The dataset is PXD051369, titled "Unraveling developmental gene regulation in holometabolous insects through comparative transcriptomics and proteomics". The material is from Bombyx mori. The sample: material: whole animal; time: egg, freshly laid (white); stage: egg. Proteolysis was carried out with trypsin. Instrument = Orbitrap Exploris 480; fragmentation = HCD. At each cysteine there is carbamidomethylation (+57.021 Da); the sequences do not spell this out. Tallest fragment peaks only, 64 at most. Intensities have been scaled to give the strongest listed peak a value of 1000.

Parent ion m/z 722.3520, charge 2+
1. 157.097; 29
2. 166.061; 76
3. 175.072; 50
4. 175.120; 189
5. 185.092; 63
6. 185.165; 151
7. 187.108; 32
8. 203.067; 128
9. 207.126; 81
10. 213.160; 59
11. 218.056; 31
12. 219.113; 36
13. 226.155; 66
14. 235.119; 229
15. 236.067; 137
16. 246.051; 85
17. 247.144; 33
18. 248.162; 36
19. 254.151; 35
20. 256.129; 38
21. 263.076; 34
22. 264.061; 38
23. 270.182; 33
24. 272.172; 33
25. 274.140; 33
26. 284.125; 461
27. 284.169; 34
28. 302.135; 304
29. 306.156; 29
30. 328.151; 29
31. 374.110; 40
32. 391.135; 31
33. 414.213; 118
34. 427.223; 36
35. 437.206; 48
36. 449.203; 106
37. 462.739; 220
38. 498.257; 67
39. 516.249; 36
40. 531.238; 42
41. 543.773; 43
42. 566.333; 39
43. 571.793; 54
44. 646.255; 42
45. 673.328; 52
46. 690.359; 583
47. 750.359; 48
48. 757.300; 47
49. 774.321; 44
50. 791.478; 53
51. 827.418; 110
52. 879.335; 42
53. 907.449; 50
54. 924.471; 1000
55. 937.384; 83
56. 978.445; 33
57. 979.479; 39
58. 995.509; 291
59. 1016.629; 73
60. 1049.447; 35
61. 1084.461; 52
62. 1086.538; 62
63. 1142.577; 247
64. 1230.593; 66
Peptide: DSVFAPHPK(fo)FDR, 90%
Formula: C66H94N18O19; Matched intensity: 72%; Bonds covered: 7 of 11; Order not shown by the fragments: D1-S2, P8-D11
Explained peaks: y1 +R = 175.12; y5 = 690.36; y6 +H = 827.42; y6²⁺ = 414.21; y7 +P = 924.47; y7²⁺ = 462.74; y8 +A = 995.51; y8²⁺ = 498.26; y9 +F = 1142.58; y9²⁺ = 571.79; b2 +DS = 203.07; b3 +V = 302.14; b4 +F = 449.20; y5-NH3 = 673.33; y7-NH3 = 907.45; b3-H2O = 284.13; a2 = 175.07; a3 = 274.14; int. SV = 187.11; int. PH-CO = 207.13; int. FA = 219.11; int. PK(fo)-CO = 226.16; int. PH = 235.12; int. VF = 247.14; int. PK(fo) = 254.15; int. APH = 306.16; int. PK(fo)FD = 516.25; int. PHPK(fo)FD = 750.36